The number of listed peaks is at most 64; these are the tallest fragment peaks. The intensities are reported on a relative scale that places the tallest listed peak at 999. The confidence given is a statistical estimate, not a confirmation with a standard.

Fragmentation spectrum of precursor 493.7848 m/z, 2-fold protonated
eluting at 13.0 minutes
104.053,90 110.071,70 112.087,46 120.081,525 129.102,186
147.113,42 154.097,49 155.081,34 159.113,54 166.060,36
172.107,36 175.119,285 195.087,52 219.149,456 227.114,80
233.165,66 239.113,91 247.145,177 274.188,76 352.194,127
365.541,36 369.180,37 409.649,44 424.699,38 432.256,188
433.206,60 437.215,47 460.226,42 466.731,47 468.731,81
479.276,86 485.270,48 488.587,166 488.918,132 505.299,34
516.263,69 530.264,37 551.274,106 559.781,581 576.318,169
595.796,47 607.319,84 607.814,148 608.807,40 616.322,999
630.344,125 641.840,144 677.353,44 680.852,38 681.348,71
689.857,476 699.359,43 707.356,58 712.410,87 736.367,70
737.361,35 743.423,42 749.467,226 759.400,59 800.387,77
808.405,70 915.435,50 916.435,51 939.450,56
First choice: SRIPAC[+71.0371]LR (low)
Explained peaks:
y1 175.119
y5 630.344
b2-NH3 227.114
b6-H2O 681.348
y4-NH3 516.263
precursor-NH3^2+ 485.270
imm. R-NH3 112.087
b6 699.359
y6 743.423

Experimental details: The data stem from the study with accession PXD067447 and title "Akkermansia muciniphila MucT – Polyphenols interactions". The sample under study is from Akkermansia muciniphila ATCC BAA-835. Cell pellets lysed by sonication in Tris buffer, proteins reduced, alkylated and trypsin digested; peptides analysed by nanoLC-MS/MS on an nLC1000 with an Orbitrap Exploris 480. Conditions of this sample: strain: MucT (ATCC BAA-835); material: cells; medium: basal medium; treatment: vehicle control; time: 21 h. Digestion enzyme: trypsin. Data were collected with HCD fragmentation on Orbitrap Exploris 480.